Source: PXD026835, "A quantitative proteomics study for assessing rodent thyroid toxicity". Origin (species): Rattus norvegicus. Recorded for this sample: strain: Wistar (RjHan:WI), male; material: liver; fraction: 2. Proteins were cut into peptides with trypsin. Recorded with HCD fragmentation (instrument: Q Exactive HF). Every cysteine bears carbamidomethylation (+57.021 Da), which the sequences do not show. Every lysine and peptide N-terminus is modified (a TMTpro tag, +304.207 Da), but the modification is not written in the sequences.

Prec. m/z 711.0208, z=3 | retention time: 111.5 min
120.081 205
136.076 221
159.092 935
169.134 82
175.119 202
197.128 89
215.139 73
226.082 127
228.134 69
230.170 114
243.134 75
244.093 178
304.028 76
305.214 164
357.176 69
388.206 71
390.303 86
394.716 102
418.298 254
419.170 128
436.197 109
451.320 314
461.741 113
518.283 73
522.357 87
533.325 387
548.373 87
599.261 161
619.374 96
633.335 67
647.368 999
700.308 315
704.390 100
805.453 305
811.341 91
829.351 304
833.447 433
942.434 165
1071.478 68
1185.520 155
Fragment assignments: 175.119 [y1 +R], 436.197 [y3 +CT], 599.261 [y4 +Y], 700.308 [y5 +T], 829.351 [y6 +E], 942.434 [y7 +L], 1071.478 [y8 +E], 1185.520 [y9 +N], 418.298 [b1 +L], 533.325 [b2 +D], 647.368 [b3 +N], 833.447 [b4 +W], 419.170 [y3-NH3], 811.341 [y6-H2O], 390.303 [a1], 619.374 [a3], 805.453 [a4], 215.139 [int(EL-CO)], 226.082 [int(NE-H2O)], 228.134 [int(LN)], 243.134 [int(EL)], 244.093 [int(NE)], 357.176 [int(LNE)], 136.076 [immonium Y], 159.092 [immonium W], 305.214 [tag ion]
Peptide call: LDNWLNELETYCTR
Estimated probability: 0.99
Runners-up: none in contention
Modified residues: only the fixed ones
Calculated monoisotopic mass: 2130.0376 Da
Intensity explained: 80%
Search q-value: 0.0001
From protein: Ras-related protein Rab-18 (Rab18, Q5EB77)
Position in protein: 99-112
Residues whose order the peaks leave open: C12-T13